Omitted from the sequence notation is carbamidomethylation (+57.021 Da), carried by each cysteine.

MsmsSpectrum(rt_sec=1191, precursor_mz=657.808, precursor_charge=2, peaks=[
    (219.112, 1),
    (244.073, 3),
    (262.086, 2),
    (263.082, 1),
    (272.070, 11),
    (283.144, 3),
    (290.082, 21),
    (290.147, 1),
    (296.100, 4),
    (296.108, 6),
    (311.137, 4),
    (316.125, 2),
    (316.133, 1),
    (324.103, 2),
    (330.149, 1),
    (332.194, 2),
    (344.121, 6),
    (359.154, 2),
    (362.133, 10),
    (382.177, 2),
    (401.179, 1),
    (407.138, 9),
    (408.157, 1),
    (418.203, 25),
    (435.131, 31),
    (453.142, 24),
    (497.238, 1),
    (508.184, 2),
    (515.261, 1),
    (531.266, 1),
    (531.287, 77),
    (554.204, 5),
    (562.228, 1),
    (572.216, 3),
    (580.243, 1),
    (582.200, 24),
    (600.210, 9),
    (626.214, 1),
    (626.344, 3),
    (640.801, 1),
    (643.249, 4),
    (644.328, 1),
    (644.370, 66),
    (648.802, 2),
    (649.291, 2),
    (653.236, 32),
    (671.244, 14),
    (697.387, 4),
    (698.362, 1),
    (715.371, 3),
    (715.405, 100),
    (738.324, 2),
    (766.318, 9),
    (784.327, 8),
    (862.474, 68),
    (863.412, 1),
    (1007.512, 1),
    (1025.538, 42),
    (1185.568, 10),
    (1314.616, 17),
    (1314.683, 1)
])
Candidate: ECYFAILQDR, firm, 99%
Theoretical neutral mass: 1313.6074 Da | Intensity explained: 88% | Backbone bonds with an ion: 8 of 9 | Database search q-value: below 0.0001 | Taxon: Akkermansia muciniphila | Precursor neutral mass: 1313.601 Da
Annotation: y2+ (290.147), y3+ (418.203), y4+ (531.287), y5+ (644.370), y6+ (715.405), y7+ (862.474), y8+ (1025.538), y9+ (1185.568), b2+ (290.082), b3+ (453.142), b4+ (600.210), b5+ (671.244), b6+ (784.327), y3-NH3+ (401.179), b2-H2O+ (272.070), b3-H2O+ (435.131), b4-H2O+ (582.200), b5-H2O+ (653.236), b6-H2O+ (766.318), a2+ (262.086), a4+ (572.216), a5+ (643.249), precursor-H2O++ (648.802), precursor-NH3++ (649.291), precursor+ (1314.616), int FA (219.112), int YF-CO (283.144), int YF (311.137), int FAI (332.194), int YFA (382.177)

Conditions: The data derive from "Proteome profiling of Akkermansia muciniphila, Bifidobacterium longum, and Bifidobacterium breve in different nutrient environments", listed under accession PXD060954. Derived from Akkermansia muciniphila ATCC BAA-835. Enzyme: trypsin. MS/MS acquired on timsTOF Pro.